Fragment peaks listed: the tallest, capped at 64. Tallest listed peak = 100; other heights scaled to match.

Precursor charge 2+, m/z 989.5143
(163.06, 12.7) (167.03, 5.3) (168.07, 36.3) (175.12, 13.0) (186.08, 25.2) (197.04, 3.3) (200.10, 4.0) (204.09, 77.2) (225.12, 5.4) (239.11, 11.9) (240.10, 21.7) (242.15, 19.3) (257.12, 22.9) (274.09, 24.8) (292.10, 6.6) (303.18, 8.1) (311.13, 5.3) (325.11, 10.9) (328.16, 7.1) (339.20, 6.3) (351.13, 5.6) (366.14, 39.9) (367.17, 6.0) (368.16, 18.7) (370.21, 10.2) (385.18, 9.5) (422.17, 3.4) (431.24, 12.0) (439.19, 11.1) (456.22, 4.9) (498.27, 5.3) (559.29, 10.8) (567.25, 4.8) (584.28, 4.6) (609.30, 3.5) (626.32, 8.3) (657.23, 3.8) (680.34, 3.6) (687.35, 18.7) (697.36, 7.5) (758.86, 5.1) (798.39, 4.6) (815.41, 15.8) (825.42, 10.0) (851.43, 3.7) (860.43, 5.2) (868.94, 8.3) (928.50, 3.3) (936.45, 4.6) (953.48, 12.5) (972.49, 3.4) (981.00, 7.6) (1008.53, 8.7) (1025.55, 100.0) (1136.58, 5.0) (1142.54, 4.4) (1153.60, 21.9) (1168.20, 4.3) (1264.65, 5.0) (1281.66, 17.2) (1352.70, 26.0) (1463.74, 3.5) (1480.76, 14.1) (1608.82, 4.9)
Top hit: LQQQQAQQPLQQQQQR
Estimated probability: 99%
Molecular formula: C81H136N30O28; Backbone bonds with an ion: 14 of 15; Measured neutral mass: 1977.014 Da
Peaks accounted for:
(163.06, 12.7)[n/a] (167.03, 5.3)[n/a] (168.07, 36.3)[n/a] (175.12, 13.0)[y1] (186.08, 25.2)[n/a] (197.04, 3.3)[n/a] (200.10, 4.0)[int(QA)] (204.09, 77.2)[n/a] (225.12, 5.4)[b2-NH3] (239.11, 11.9)[n/a] (240.10, 21.7)[n/a] (242.15, 19.3)[b2] (257.12, 22.9)[int(QQ)] (274.09, 24.8)[n/a] (292.10, 6.6)[n/a] (303.18, 8.1)[y2] (311.13, 5.3)[n/a] (325.11, 10.9)[n/a] (328.16, 7.1)[int(QQA)] (339.20, 6.3)[int(QPL)] (351.13, 5.6)[n/a] (366.14, 39.9)[n/a] (367.17, 6.0)[n/a] (368.16, 18.7)[n/a] (370.21, 10.2)[b3] (385.18, 9.5)[int(QQQ)] (422.17, 3.4)[n/a] (431.24, 12.0)[y3] (439.19, 11.1)[n/a] (456.22, 4.9)[int(QQQA)] (498.27, 5.3)[b4] (559.29, 10.8)[y4] (567.25, 4.8)[n/a] (584.28, 4.6)[n/a] (609.30, 3.5)[b5-NH3] (626.32, 8.3)[b5] (657.23, 3.8)[n/a] (680.34, 3.6)[b6-NH3] (687.35, 18.7)[y5] (697.36, 7.5)[b6] (758.86, 5.1)[n/a] (798.39, 4.6)[y6-NH3] (815.41, 15.8)[y6] (825.42, 10.0)[b7] (851.43, 3.7)[n/a] (860.43, 5.2)[y14-NH3²⁺] (868.94, 8.3)[y14²⁺] (928.50, 3.3)[y7] (936.45, 4.6)[b8-NH3] (953.48, 12.5)[b8] (972.49, 3.4)[n/a] (981.00, 7.6)[parent-NH3²⁺] (1008.53, 8.7)[y8-NH3] (1025.55, 100.0)[y8] (1136.58, 5.0)[y9-NH3] (1142.54, 4.4)[n/a] (1153.60, 21.9)[y9] (1168.20, 4.3)[n/a] (1264.65, 5.0)[y10-NH3] (1281.66, 17.2)[y10] (1352.70, 26.0)[y11] (1463.74, 3.5)[y12-NH3] (1480.76, 14.1)[y12] (1608.82, 4.9)[y13]

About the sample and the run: The sample was digested using trypsin. These are HCD spectra.